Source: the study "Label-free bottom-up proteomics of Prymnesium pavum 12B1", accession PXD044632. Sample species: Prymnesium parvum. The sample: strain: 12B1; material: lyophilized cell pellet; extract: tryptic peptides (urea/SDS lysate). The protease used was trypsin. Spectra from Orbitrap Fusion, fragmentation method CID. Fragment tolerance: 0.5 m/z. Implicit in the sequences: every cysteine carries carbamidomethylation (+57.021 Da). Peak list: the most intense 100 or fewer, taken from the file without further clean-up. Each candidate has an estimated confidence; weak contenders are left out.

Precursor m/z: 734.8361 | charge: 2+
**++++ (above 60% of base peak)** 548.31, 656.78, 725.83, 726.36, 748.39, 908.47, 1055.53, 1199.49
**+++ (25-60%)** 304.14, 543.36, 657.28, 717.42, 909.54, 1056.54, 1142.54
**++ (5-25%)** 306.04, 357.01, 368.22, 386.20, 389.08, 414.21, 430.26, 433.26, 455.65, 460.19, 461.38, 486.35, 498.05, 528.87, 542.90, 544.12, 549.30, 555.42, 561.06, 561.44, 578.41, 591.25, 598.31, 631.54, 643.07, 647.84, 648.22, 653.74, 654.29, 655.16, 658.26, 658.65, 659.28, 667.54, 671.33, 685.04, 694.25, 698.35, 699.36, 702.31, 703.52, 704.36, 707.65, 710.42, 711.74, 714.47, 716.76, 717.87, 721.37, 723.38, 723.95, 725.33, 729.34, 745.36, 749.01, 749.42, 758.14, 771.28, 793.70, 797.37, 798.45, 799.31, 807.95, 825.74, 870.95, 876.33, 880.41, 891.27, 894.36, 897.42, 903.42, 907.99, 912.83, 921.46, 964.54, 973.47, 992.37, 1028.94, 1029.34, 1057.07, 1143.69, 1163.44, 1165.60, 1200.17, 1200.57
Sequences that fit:
- GVLGSFCSLDEER	99%
PTMs: only the fixed ones | Share of listed intensity explained: 45% | Bonds covered: 9 of 12 | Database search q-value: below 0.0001 | Protein: Non-specific serine/threonine protein kinase (AB1Y20_014301, A0AB34IFE2) | Taxon: Prymnesium parvum | Precursor neutral mass: 1467.658 Da | Order not fixed by the main ion series: G1-V2, S8-L9, E12-R13
Fragment matches:
304.14 y2
414.21 b5
433.26 y3
543.36 b6-18
548.31 y4
549.30 y4+i
561.44 b6
656.78 y11^2
721.37 b7
725.83 p-18^2
748.39 y6
908.47 y7
909.54 y7+i
921.46 b9
1055.53 y8
1056.54 y8+i
1142.54 y9
1143.69 y9+i
1165.60 b11
1199.49 y10